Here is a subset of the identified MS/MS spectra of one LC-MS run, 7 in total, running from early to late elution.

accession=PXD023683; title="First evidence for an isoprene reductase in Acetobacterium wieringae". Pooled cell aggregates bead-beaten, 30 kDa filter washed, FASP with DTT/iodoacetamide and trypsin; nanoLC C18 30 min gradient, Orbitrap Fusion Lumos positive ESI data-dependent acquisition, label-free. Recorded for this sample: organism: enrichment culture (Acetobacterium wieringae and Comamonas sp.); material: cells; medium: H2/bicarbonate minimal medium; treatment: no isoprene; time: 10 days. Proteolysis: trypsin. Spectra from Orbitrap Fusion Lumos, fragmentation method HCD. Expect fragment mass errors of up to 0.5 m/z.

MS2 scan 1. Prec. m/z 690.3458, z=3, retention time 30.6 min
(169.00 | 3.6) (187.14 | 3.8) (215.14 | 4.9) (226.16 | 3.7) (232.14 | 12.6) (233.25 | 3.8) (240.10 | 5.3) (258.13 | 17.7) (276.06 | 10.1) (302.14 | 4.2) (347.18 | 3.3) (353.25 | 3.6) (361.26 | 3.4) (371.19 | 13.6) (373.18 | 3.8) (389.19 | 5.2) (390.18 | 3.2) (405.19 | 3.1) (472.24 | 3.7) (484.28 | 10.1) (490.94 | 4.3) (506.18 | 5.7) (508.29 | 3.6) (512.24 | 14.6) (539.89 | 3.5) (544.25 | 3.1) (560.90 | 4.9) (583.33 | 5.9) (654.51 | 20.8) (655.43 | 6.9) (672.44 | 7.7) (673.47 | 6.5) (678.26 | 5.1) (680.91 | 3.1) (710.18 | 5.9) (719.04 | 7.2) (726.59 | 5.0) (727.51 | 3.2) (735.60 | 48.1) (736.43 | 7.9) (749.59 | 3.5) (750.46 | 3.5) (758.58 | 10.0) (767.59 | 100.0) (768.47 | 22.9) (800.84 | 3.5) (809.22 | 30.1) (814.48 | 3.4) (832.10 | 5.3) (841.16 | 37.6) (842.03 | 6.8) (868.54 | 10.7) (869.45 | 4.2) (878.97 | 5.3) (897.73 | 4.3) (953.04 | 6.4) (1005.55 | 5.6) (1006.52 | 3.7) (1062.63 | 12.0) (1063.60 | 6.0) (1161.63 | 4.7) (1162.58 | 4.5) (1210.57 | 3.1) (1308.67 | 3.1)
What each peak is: y14++ or y7 = 767.59, y15++ = 841.16, y6 = 654.51, b3-H2O = 258.13, y14+++ = 512.24, b4-H2O = 371.19, y2 = 232.14, y10 = 1062.63, y8 = 868.54, y4 = 484.28, b3 = 276.06, y14-H2O++ = 758.58, y13++ = 719.04, y6 isotope = 655.43, y10 isotope = 1063.60, y5 = 583.33, y9 = 1005.55, b4 = 389.19, y2-NH3 = 215.14, y11 = 1161.63, y16++ = 897.73, y8 isotope = 869.45, y9 isotope = 1006.52, a5 = 508.29, y7-NH3 = 750.46, a4 = 361.26, y3 = 347.18, y12 = 1308.67
Putative peptide: SSTLFPQM(+15.99)VGHTIAVHDGR - 0.99

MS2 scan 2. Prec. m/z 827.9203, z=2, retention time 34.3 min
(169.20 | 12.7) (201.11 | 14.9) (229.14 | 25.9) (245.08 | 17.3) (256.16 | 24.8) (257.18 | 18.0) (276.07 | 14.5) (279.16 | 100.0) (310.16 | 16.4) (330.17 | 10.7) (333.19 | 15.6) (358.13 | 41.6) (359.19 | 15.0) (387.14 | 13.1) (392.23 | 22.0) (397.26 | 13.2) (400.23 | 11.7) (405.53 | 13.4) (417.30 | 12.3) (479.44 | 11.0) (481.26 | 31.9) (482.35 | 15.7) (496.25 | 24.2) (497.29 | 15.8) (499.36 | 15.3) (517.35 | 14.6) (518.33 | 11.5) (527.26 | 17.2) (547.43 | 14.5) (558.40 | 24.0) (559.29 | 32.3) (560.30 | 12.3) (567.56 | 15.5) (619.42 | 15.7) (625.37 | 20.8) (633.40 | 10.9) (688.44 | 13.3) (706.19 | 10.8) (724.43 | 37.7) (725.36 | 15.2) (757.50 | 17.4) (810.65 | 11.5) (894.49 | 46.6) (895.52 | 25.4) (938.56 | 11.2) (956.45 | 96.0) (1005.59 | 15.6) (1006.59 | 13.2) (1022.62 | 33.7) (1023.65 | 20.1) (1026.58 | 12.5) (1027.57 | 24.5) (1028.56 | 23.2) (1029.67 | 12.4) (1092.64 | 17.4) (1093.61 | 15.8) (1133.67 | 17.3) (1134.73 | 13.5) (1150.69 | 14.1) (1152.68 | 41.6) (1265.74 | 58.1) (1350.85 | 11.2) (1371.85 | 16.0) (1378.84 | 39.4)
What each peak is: y8 = 894.49, b3 = 358.13, y6 = 724.43, y9 = 1022.62, b2 = 229.14, y8 isotope = 895.52, y4 = 496.25, y5 = 625.37, y9 isotope = 1023.65, y3 = 333.19, y6 isotope = 725.36, a2 = 201.11, y10 = 1150.69, b5 = 633.40, a3 = 330.17
Putative peptide: IDEFQQGIVEYSVK - 0.99

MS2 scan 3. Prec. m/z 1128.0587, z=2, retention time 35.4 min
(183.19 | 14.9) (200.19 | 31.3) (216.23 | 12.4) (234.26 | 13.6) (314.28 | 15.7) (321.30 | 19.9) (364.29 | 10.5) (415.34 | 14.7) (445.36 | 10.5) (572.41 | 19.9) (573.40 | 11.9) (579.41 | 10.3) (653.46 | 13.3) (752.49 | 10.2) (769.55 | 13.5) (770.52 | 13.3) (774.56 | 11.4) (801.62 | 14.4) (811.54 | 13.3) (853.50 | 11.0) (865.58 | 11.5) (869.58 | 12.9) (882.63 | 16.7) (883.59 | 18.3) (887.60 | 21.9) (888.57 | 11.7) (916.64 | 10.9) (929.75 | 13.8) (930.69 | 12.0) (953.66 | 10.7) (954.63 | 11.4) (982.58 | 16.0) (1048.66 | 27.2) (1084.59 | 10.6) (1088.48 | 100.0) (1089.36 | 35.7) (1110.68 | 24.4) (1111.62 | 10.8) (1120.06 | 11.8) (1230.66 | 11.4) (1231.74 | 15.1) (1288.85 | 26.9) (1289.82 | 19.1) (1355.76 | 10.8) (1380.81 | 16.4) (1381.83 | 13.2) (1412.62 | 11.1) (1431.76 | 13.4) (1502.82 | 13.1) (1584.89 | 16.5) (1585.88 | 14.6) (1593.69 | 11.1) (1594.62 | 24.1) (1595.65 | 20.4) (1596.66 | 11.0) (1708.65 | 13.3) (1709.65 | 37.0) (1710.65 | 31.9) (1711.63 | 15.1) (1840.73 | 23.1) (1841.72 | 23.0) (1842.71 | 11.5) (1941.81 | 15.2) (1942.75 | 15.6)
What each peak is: b11 = 1088.48, b11 isotope = 1089.36, b9-H2O = 882.63, y15 or b16-H2O = 1584.89, y7 or b8-H2O = 811.54, y5 or b6-H2O = 653.46, y12 = 1355.76
Putative peptide: LDSIELGTATSQDIGTYTVDR - 0.90

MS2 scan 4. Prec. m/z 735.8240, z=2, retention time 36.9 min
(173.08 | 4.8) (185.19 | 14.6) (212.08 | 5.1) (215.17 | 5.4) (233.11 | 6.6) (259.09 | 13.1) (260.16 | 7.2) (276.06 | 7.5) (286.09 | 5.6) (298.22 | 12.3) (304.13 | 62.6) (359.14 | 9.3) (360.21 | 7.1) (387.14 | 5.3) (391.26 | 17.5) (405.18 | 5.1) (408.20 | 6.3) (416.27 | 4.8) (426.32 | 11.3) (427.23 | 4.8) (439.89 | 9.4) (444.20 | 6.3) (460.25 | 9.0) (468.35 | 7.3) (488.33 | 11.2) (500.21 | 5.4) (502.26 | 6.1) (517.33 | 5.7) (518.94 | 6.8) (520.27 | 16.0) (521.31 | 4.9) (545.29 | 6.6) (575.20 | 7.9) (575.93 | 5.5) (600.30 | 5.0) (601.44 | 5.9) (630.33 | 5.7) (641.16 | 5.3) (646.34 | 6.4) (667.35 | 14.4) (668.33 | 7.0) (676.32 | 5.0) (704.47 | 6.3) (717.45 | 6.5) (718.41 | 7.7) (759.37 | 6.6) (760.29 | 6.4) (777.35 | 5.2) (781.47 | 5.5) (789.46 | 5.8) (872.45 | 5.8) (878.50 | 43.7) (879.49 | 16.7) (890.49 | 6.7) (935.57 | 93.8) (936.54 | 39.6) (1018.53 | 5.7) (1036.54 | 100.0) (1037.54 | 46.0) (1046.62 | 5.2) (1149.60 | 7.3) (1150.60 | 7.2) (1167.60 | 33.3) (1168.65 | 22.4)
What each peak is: y9 = 1036.54, y8 = 935.57, b3 = 304.13, y9 isotope = 1037.54, y7 = 878.50, y8 isotope = 936.54, y10 = 1167.60, y10 isotope = 1168.65, y3 = 391.26, y7 isotope = 879.49, y4 = 520.27, y5 = 667.35, y7++ = 439.89, b6-H2O = 575.20, a3 = 276.06, y8++ = 468.35, y10-H2O = 1149.60, y5 isotope = 668.33, y9++ = 518.94, y4-H2O = 502.26, y9-H2O = 1018.53, b3-H2O = 286.09, y6 = 781.47, y4 isotope = 521.31, b2 = 173.08
Putative peptide: DGMMTGPNFEMLK - 0.99

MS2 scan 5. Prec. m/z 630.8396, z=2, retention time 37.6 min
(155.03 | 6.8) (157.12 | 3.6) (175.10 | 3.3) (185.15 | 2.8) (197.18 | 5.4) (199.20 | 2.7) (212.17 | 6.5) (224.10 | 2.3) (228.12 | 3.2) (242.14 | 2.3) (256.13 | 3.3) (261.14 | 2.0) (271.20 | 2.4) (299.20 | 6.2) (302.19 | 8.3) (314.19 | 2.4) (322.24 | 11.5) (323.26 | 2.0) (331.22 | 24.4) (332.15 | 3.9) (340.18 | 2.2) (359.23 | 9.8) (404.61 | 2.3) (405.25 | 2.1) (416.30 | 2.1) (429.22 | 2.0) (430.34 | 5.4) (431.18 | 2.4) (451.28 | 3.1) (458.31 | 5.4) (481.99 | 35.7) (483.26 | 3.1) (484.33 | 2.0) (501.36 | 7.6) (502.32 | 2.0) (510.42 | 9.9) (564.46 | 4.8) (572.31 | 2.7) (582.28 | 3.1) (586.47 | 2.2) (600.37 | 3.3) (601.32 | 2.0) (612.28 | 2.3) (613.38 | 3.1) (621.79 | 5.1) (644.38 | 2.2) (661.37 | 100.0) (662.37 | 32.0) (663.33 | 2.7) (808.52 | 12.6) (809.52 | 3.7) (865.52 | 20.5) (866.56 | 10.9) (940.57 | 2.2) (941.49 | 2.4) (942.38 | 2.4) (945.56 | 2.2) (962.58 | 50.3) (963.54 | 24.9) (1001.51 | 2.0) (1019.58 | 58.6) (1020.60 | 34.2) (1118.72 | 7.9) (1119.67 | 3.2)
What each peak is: y5 = 661.37, y9 = 1019.58, y8 = 962.58, y8++ = 481.99, y9 isotope = 1020.60, y5 isotope = 662.37, y8 isotope = 963.54, y7 = 865.52, y6 = 808.52, y2 = 322.24, y7 isotope = 866.56, y9++ = 510.42, y10 = 1118.72, b4 = 299.20, y4 = 564.46, y6 isotope = 809.52, y1-H2O = 157.12, y1 = 175.10, b7 = 600.37, y10 isotope = 1119.67, y3 = 451.28, b7-H2O = 582.28, a4 = 271.20, b3-H2O = 224.10, b3 = 242.14, y8-NH3 = 945.56, y5-NH3 = 644.38, y9-H2O = 1001.51
Putative peptide: AAVGPGFPIEFR - 0.99

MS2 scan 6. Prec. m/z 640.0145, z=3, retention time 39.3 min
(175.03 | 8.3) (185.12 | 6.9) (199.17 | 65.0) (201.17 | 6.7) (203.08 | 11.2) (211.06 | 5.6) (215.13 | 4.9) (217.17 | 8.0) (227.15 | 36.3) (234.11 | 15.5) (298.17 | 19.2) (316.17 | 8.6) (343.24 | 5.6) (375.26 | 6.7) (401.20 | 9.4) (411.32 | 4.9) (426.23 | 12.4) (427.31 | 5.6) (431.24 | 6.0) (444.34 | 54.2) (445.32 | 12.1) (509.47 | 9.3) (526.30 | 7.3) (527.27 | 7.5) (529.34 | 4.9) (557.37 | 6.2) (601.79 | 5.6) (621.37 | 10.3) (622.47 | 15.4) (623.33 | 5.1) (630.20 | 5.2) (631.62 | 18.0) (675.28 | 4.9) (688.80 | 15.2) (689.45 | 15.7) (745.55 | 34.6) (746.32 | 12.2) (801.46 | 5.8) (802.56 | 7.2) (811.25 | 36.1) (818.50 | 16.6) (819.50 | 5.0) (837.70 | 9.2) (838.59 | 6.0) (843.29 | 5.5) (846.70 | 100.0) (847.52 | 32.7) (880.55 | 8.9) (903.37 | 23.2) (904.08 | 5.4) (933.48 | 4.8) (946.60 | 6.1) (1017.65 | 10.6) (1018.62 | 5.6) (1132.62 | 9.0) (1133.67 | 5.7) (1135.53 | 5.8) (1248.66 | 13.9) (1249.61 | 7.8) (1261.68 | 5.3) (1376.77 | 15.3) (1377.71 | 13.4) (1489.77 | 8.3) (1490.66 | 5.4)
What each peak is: y15++ = 846.70, a2 = 199.17, y4 = 444.34, b2 = 227.15, y14++ = 811.25, y13++ = 745.55, y16++ = 903.37, b3 = 298.17, y11++ = 631.62, y7 = 818.50, y2 = 234.11, y11-H2O++ = 622.47, y12 = 1376.77, y12++ = 688.80, y12 isotope = 1377.71, y4-H2O = 426.23, y4 isotope = 445.32, y9 = 1017.65, y9++ = 509.47, y15-H2O++ = 837.70, y10 = 1132.62, y8+++ = 316.17, y13 = 1489.77, y2-NH3 = 217.17, y5 = 557.37, y8 = 946.60, y7-NH3 = 801.46, y10 isotope = 1133.67, y9 isotope = 1018.62, y13 isotope = 1490.66, y11 = 1261.68, y7 isotope = 819.50, b4-H2O = 411.32, b4++ = 215.13
Putative peptide: LLAMIDEDAKNFLPLSK - 0.99

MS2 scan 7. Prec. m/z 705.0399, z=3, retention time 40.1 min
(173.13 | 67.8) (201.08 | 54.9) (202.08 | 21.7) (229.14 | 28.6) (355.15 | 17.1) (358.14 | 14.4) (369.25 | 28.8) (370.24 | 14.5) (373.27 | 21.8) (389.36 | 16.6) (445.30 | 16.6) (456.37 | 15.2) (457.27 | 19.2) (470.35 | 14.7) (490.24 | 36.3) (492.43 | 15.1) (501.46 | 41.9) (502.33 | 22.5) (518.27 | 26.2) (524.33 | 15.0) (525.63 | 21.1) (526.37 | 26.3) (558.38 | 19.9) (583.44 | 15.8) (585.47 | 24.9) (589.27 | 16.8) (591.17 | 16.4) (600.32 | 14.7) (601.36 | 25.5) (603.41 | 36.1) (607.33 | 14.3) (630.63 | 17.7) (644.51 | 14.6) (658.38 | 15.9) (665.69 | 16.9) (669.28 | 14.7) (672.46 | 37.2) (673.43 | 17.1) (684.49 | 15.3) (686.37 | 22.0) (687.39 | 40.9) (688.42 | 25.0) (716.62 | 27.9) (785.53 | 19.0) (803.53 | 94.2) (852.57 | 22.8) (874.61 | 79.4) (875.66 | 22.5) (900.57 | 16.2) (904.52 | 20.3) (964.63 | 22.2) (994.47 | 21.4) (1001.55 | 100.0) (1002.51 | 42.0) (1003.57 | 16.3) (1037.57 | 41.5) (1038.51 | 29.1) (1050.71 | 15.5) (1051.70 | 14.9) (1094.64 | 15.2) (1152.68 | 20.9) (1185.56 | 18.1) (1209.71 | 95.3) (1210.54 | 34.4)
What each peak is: y9 = 1001.55, b12 = 1209.71, a2 = 201.08, y9 isotope = 1002.51, y9++ = 501.46, b12 isotope = 1210.54, y3 = 369.25, b2 = 229.14, y13++ = 716.62, y8 = 904.52, y11 = 1185.56, a9 = 900.57, y6 = 684.49, b11-H2O = 1094.64
Putative peptide: EVVPGSLFVAIPGYVTDGHR - 0.90